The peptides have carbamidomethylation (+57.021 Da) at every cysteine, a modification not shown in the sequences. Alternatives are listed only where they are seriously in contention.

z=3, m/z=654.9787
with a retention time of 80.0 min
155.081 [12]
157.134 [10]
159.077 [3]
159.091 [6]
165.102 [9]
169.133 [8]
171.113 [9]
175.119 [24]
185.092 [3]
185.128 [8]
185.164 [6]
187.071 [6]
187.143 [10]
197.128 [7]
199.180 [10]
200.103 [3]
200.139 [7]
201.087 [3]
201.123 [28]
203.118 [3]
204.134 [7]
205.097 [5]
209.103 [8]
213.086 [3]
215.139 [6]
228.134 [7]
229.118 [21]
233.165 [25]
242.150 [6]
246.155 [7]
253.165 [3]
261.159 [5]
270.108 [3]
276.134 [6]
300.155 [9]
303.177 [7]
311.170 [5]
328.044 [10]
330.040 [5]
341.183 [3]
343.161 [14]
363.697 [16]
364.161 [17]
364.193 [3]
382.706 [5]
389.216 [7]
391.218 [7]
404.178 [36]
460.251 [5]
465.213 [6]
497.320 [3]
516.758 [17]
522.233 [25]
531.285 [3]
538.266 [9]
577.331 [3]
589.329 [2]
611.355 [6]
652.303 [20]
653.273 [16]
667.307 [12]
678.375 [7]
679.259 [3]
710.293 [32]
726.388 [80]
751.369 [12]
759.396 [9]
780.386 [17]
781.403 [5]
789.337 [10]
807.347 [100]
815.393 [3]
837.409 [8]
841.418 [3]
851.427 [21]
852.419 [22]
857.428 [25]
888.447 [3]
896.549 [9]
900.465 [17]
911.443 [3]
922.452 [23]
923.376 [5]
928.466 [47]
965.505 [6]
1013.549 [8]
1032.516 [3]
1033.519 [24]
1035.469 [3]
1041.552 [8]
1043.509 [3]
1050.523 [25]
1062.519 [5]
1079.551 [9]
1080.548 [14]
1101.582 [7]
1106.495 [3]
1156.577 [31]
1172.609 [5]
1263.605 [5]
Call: IRGLGNDMALDPGMGTCGK
Estimated confidence: 0.99
Mods: only the fixed ones | Chemical formula: C79H135N25O27S3 | Calculated monoisotopic mass: 1961.9121 Da | Precursor mass error: +1.1 ppm | Share of listed intensity explained: 48% | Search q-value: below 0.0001 | Precursor neutral mass: 1961.914 Da | Order not fixed by the main ion series: I1-G5, G18-K19
Fragment annotation: 807.347 = y8, 726.388 = b7, 928.466 = b9, 404.178 = y8²⁺, 710.293 = y7, 1156.577 = b11, 857.428 = b8, 522.233 = y5, 900.465 = a9, 364.161 = y3, 653.273 = y6, 363.697 = b7²⁺, 155.081 = internal PG, 789.337 = y8-H2O, 157.134 = internal AL-CO, 171.113 = internal GL, 300.155 = internal ALD, 1041.552 = b10, 185.128 = internal AL, 1013.549 = a10, 204.134 = y2, 228.134 = internal GLG, 611.355 = b6, 465.213 = y4, 253.165 = b2-NH3, 213.086 = internal DP, 911.443 = b9-NH3, 270.108 = internal DPG, 159.077 = internal GT, 1106.495 = y11, 497.320 = b5, 185.092 = internal DP-CO
Likely co-fragmented peptide: DINLTVYQGER/2 at m/z 654.33, with 175.119 = y1, 229.118 = b2, 343.161 = b3, 652.303 = y5, 751.369 = y6, 852.419 = y7, 965.505 = y8, 1079.551 = y9

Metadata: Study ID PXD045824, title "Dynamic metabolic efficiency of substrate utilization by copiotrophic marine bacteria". Species in the dataset: Alteromonas macleodii and Ruegeria pomeroyi DSS-3. Recorded for this sample: strain: DSS-3; material: cells; medium: acetate. Proteins were proteolysed with trypsin. The mass spectrometer was Orbitrap Fusion.